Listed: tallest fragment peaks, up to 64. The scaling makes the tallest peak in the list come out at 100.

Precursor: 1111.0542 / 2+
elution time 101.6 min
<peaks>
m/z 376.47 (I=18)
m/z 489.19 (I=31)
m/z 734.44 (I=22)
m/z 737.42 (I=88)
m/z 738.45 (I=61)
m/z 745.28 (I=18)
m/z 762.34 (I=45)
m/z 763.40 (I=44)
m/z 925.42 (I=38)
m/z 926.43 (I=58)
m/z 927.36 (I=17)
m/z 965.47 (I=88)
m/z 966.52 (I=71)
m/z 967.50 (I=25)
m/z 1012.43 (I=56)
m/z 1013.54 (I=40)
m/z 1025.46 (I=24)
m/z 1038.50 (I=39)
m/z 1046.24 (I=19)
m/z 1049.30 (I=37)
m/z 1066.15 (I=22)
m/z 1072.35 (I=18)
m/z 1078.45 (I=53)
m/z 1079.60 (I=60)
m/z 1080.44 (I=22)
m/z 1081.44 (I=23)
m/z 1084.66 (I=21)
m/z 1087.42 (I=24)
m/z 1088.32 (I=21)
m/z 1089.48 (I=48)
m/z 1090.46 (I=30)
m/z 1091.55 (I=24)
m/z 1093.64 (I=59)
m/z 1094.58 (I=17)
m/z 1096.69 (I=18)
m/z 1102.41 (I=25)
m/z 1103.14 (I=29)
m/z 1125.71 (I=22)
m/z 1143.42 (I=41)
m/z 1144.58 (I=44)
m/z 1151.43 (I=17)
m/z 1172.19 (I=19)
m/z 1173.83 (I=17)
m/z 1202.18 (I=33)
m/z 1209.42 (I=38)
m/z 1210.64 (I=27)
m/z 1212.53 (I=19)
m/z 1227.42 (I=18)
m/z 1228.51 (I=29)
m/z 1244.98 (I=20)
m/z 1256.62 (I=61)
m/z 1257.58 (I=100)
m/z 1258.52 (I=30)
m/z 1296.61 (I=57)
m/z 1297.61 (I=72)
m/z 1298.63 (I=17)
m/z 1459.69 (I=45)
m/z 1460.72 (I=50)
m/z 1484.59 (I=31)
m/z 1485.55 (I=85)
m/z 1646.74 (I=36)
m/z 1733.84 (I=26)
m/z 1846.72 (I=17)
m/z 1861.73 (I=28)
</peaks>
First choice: (tmt)-MQSWYSMLC(nem)PTYK(tmt) (prob. 0.99)
Mods: a TMT 6/10/11-plex tag on the N-terminus, N-ethylmaleimide on C9 and a TMT 6/10/11-plex tag on K13; Molecular formula: C96[13C]8H155N19[15N]2O26S3; Error: +5.2 ppm; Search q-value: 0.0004; Protein match: Protein Aster-A (Gramd1a, Q8VEF1)
Peaks accounted for: 965.47: y5+; 737.42: y4+; 1256.62: b8+; 1296.61: y8+; 1012.43: b6+; 1078.45: y6+; 1460.72: y9+ 13C; 762.34: b4+; 1459.69: y9+; 1143.42: b7+; 1013.54: b6+ 13C; 925.42: b5+; 1209.42: y7+; 1484.59: b9+; 489.19: b2+; 734.44: a4+; 745.28: b4-NH3+

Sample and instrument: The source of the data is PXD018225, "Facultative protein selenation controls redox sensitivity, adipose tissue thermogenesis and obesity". Source organism: Mus musculus. Peptides were generated by digestion with trypsin. Instrument = LTQ Orbitrap Velos; fragmentation = CID. Fragment m/z values are accurate only to about 0.5.